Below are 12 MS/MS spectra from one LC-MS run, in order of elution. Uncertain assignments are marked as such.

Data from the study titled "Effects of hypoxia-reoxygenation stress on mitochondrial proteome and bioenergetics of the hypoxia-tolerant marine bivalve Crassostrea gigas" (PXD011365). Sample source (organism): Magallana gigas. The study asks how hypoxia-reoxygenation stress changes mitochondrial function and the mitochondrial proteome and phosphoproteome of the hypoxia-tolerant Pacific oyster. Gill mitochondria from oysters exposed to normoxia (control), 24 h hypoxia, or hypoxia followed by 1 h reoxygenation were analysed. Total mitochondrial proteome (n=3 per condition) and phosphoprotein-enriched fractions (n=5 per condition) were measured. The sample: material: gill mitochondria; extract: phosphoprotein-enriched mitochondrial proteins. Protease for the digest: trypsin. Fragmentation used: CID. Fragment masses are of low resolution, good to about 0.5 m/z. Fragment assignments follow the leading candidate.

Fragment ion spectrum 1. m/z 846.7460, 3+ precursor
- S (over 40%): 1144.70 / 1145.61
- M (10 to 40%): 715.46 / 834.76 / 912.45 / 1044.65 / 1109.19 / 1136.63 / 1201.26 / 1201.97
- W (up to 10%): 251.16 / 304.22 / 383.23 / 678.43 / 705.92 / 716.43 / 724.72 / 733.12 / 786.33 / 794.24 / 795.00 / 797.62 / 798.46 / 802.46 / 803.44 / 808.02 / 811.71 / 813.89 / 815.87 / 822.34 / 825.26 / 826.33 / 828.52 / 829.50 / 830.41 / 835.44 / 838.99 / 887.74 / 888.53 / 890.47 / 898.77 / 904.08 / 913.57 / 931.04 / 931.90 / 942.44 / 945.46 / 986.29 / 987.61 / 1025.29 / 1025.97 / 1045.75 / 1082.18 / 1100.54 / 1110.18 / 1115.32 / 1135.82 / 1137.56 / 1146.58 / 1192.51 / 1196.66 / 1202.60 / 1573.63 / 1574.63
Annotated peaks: 251.16 b2, 304.22 b3-H2O, 383.23 b7++, 678.43 b6, 715.46 y6, 716.43 y6 isotope, 733.12 b13++, 797.62 b14++, 887.74 y15++, 912.45 b16++, 931.04 y16++, 945.46 y8, 987.61 y17++, 1044.65 y18++, 1082.18 b19++, 1109.19 y19++, 1135.82 y20-H2O++, 1144.70 y20++, 1196.66 b21++, 1201.26 y21++
Putative peptide: HLAENLSNVNSRD[Methyl]ETEPQNQTK (0.45); HLAENLSNVNSR[Methyl]DETEPQNQTK (0.30); HLAENLSNVNSRDE[Methyl]TEPQNQTK (0.10)

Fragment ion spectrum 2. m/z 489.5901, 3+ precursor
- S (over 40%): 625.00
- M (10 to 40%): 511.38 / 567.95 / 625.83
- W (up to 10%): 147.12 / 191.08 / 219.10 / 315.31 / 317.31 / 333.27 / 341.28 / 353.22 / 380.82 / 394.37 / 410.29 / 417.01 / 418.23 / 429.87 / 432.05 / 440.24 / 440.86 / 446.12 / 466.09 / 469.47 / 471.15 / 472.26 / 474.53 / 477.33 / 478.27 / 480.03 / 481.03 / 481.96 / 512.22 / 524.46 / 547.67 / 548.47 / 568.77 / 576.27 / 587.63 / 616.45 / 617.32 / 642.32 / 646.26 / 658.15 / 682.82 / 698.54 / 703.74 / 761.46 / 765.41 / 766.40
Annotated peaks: 191.08 a2, 219.10 b2, 333.27 b3, 417.01 y10+++, 429.87 y7++, 446.12 b4, 466.09 y11+++, 511.38 y8++, 567.95 y9++, 616.45 y10-NH3++, 625.00 y10++
Putative peptide: AFNLYANVRPC[Propionamide]K (0.70)

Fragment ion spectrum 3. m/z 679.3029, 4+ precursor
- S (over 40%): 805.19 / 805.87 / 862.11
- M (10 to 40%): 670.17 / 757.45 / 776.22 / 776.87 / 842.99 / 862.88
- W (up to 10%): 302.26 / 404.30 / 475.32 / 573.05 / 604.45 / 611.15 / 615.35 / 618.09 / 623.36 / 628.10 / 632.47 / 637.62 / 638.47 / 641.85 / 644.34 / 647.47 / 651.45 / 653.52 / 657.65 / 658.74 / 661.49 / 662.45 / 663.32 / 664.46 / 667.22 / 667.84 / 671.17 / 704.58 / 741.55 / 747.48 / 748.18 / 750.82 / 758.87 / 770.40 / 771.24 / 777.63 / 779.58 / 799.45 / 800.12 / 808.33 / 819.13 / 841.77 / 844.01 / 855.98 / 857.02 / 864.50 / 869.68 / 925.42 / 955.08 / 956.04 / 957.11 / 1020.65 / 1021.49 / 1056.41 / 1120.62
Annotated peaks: 302.26 b3, 404.30 y3, 475.32 y4, 604.45 y5, 757.45 y19+++, 776.22 y20+++, 805.19 y21+++, 842.99 y22+++, 862.11 y23+++, 956.04 b17++, 1020.65 b18++, 1120.62 b20++
Putative peptide: MGISGPEGHEMC[Carbamidomethyl]RPE[Methyl]EVEAEATQR (0.25); MGISGPEGHEMC[Carbamidomethyl]R[Methyl]PEEVEAEATQR (0.20); MGISGPEGHE[Methyl]MC[Carbamidomethyl]RPEEVEAEATQR (0.15); MGISGPE[Methyl]GHEMC[Carbamidomethyl]RPEEVEAEATQR (0.10)

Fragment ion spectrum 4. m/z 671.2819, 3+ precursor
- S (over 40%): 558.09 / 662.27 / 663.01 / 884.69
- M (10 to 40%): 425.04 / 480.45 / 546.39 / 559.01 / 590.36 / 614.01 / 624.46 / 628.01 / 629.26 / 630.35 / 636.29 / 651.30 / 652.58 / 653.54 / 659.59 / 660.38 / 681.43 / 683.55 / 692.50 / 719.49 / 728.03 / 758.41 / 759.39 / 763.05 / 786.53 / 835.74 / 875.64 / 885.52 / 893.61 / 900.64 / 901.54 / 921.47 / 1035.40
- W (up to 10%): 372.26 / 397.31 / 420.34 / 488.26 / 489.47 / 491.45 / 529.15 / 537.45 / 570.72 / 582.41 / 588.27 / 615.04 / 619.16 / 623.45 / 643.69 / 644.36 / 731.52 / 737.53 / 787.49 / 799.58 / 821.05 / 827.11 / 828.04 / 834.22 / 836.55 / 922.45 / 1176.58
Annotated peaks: 372.26 y3, 480.45 b8-H2O++, 488.26 b4, 489.47 b8++, 537.45 b9-H2O++, 546.39 b9++, 558.09 y4, 559.01 y4 isotope, 582.41 y9++, 628.01 b10++, 629.26 y5, 630.35 y5 isotope, 651.30 b5, 681.43 y11++, 692.50 b11++, 728.03 b12++, 758.41 y6, 759.39 y6 isotope, 763.05 y12++, 821.05 b13++, 827.11 y13++, 884.69 y14++, 921.47 y7, 922.45 y7 isotope, 1035.40 y8
Putative peptide: N[Deamidated]EDKYPTQNYEAWSEH (0.90)
Calculated mass: 2010.8232 Da

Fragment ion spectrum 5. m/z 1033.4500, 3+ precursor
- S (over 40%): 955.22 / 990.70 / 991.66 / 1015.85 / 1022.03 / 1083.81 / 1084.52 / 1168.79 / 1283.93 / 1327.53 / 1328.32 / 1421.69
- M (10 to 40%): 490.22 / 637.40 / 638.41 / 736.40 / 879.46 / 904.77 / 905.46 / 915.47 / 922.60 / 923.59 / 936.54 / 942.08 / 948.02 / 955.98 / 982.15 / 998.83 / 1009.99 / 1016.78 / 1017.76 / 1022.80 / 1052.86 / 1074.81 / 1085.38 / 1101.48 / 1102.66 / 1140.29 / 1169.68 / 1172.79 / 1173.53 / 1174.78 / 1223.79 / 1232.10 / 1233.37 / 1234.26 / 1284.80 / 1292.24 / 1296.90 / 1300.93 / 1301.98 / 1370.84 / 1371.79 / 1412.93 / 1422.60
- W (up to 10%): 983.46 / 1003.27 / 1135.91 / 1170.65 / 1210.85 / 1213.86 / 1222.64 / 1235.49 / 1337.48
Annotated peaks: 490.22 y4, 637.40 y5, 638.41 y5 isotope, 736.40 y6, 904.77 y14++, 905.46 y7-NH3 or a9, 915.47 b9-H2O, 922.60 y7, 948.02 y24+++, 955.22 y15++, 990.70 y16++ or y25+++, 1083.81 y17++, 1101.48 b10-H2O, 1102.66 b10-H2O isotope, 1140.29 y18++, 1168.79 y19++, 1222.64 b21-H2O++, 1233.37 y20++, 1283.93 y21++, 1327.53 y22++, 1370.84 y23++
Putative peptide: EQTSSTEGLWATC[Propionamide]HGTQC[Carbamidomethyl]QWVFDNNK (0.70)

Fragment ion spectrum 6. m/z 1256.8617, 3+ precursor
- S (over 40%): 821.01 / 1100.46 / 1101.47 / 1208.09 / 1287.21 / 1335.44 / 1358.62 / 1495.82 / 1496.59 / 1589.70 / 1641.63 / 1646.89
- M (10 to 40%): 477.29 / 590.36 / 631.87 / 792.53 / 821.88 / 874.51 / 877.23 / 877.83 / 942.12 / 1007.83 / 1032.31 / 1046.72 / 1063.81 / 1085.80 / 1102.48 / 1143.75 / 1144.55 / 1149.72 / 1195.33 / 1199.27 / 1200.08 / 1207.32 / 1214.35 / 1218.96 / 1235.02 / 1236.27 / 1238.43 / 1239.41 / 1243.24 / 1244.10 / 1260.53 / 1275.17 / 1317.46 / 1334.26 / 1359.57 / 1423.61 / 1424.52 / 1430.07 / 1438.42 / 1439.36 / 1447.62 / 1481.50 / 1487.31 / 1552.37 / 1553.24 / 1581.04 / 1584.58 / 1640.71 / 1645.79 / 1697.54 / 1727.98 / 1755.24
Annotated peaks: 477.29 y4, 590.36 y5, 792.53 y13++, 821.01 y14++, 874.51 y8, 942.12 y16++, 1007.83 b18++, 1100.46 y10, 1101.47 y10 isotope, 1195.33 b11, 1208.09 y20++, 1260.53 y11, 1287.21 y22++, 1335.44 b13-H2O, 1423.61 y12, 1424.52 y12 isotope, 1430.07 y25-H2O++, 1439.36 y25++, 1447.62 b25++, 1481.50 b14, 1496.59 y26++, 1589.70 b28++, 1640.71 y14, 1641.63 b15, 1646.89 y29++
Putative peptide: TTLC[Carbamidomethyl]STLNC[Carbamidomethyl]GSSAQC[Carbamidomethyl]N[Deamidated]EEIGC[Carbamidomethyl]YC[Carbamidomethyl]PEGNILTDNK via the M+1 peak (0.75); TTLC[Carbamidomethyl]STLNC[Carbamidomethyl]GSSAQ[Deamidated]C[Carbamidomethyl]NEEIGC[Carbamidomethyl]YC[Carbamidomethyl]PEGNILTDNK via the M+1 peak (0.05); TTLC[Carbamidomethyl]STLN[Deamidated]C[Carbamidomethyl]GSSAQC[Carbamidomethyl]NEEIGC[Carbamidomethyl]YC[Carbamidomethyl]PEGNILTDNK via the M+1 peak (0.05)

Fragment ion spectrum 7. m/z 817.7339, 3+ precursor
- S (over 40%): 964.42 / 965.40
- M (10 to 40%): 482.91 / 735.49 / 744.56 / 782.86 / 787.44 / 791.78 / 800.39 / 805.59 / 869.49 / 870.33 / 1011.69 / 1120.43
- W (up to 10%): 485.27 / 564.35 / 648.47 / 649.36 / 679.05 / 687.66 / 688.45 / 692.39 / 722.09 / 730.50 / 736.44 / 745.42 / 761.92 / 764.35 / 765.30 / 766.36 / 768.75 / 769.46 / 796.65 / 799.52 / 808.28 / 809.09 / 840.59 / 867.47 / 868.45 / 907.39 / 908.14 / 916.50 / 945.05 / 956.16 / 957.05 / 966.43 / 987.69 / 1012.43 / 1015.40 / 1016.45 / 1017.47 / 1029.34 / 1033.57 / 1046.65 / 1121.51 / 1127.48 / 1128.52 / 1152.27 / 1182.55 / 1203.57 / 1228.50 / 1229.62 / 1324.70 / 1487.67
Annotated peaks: 482.91 y9++, 564.35 y10++, 735.49 b12-H2O++, 744.56 b12++, 867.47 y8, 964.42 y9, 1016.45 y18++, 1127.48 y10, 1128.52 y10 isotope, 1228.50 y11, 1229.62 y11 isotope, 1324.70 b11, 1487.67 b12
Putative peptide: YKD[Methyl]TLAC[Carbamidomethyl]LMITYPSTNGVFDK (0.30); YK[Methyl]DTLAC[Carbamidomethyl]LMITYPSTNGVFDK (0.05)

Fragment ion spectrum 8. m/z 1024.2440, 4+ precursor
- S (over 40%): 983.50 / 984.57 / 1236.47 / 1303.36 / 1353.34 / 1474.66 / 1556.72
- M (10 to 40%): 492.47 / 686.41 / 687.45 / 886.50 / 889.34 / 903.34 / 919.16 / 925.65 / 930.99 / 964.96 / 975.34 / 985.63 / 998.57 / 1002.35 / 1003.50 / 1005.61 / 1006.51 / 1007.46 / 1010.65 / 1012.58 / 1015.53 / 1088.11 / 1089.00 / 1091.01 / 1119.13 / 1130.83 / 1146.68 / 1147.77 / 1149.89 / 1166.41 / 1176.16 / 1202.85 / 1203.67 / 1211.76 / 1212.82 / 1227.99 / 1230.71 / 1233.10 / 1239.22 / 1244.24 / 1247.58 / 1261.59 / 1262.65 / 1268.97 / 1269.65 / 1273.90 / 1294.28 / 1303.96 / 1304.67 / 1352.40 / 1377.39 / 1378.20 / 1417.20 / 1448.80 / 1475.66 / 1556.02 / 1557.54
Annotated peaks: 492.47 y9++, 686.41 y6, 687.45 y6 isotope, 886.50 y8, 925.65 b18++, 983.50 y9, 984.57 y9 isotope, 1146.68 y10, 1203.67 b22++, 1239.22 b23++, 1261.59 y11, 1262.65 y11 isotope, 1303.36 b24++, 1353.34 b25++, 1417.20 b26++, 1474.66 b27++, 1556.02 b28++
Putative peptide: LAGILEPNDGTC[Carbamidomethyl]HLN[Deamidated]GEGYYTEAEVQDYPSIGQIIQK (0.40); LAGILEPNDGTC[Carbamidomethyl]HLNGEGYYTEAEVQDYPSIGQIIQK via the M+1 peak (0.25); LAGILEPN[Deamidated]DGTC[Carbamidomethyl]HLNGEGYYTEAEVQDYPSIGQIIQK (0.05)

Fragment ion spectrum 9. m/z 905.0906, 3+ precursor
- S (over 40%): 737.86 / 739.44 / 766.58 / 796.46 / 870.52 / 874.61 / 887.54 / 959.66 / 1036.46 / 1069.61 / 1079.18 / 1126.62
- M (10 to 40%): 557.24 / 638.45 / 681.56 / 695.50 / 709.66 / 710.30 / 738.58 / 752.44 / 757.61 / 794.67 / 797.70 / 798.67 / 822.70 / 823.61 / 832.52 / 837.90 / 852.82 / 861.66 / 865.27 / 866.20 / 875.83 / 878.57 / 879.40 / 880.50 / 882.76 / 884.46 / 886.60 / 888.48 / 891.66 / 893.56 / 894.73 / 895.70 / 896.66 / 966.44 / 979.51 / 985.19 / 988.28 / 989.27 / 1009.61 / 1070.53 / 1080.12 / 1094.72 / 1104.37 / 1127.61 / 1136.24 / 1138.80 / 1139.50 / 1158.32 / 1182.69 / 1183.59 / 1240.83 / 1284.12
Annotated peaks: no assignments
Putative peptide: unassigned

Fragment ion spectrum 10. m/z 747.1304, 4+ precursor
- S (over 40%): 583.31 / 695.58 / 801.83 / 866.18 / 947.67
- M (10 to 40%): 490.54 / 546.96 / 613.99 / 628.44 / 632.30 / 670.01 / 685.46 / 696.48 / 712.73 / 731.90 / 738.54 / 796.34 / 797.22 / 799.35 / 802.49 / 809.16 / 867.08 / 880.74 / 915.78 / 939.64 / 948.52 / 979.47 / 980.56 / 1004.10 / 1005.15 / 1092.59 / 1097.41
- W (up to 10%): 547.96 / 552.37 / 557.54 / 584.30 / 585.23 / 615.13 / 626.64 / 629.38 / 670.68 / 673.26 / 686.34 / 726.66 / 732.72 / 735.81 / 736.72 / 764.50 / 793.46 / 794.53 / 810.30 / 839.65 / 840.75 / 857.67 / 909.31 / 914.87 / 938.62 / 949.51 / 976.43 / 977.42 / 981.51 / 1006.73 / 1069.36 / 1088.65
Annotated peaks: 490.54 b9++, 546.96 b10++, 557.54 y9++, 583.31 b5, 584.30 b5 isotope, 613.99 y10++, 628.44 b11++, 632.30 y15+++, 670.01 y16+++, 685.46 b12++, 695.58 y11++, 731.90 y18+++, 764.50 y6, 793.46 b7, 801.83 y20+++, 809.16 y13++, 866.18 y14++, 880.74 b15++, 947.67 y15++, 976.43 y8, 977.42 y8 isotope, 979.47 b9, 980.56 b9 isotope, 1004.10 y16++, 1092.59 b10, 1097.41 y18++
Putative peptide: KDPEIPLGELYNNIYIHPDPD[Methyl]YTVR (0.55); KDPEIPLGELYNNIYIHPD[Methyl]PDYTVR (0.20); KDPEIPLGELYNNIYIHPDPDYTVR[Methyl] (0.15)

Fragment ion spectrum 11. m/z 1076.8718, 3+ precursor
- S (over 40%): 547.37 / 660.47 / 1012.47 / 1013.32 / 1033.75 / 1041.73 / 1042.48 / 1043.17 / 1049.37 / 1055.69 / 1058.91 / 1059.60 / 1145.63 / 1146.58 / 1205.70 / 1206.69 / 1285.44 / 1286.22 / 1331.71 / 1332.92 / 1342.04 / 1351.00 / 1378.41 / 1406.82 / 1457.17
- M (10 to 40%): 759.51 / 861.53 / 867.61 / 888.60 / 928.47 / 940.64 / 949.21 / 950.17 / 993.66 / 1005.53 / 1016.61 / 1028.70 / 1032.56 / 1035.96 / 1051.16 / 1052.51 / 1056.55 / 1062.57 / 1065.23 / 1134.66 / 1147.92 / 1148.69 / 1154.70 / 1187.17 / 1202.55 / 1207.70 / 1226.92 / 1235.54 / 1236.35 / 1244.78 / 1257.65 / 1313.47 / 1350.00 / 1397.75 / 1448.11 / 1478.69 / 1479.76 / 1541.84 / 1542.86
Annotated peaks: 547.37 y5, 660.47 y6, 759.51 y7, 888.60 y8, 928.47 y16++, 940.64 b17-H2O++, 1005.53 b9, 1012.47 y18++, 1016.61 y9, 1134.66 b10, 1145.63 y10, 1146.58 y10 isotope, 1205.70 b11, 1235.54 b22++, 1244.78 y11, 1285.44 b23++, 1331.71 y12, 1342.04 b24++, 1350.00 y24++, 1457.17 b26++, 1478.69 y13, 1479.76 y13 isotope, 1541.84 b28++
Putative peptide: TDTVLPIH[Carbamidomethyl]AEAPAFTEM[Oxidation]SVEQEVLETGIK (0.65)

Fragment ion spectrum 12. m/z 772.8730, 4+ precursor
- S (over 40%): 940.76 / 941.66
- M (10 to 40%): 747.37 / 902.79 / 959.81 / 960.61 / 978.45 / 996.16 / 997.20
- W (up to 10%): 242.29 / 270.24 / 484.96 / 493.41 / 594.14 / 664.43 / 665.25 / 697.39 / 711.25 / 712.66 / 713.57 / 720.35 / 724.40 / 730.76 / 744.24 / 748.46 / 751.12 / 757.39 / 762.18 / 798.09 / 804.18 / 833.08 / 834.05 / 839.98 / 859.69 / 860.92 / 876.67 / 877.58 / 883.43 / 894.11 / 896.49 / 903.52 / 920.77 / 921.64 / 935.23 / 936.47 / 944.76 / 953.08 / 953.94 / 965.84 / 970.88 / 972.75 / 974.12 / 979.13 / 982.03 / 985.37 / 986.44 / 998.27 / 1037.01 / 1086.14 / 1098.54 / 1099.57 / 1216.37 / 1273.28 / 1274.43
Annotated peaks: no assignments
Putative peptide: not identified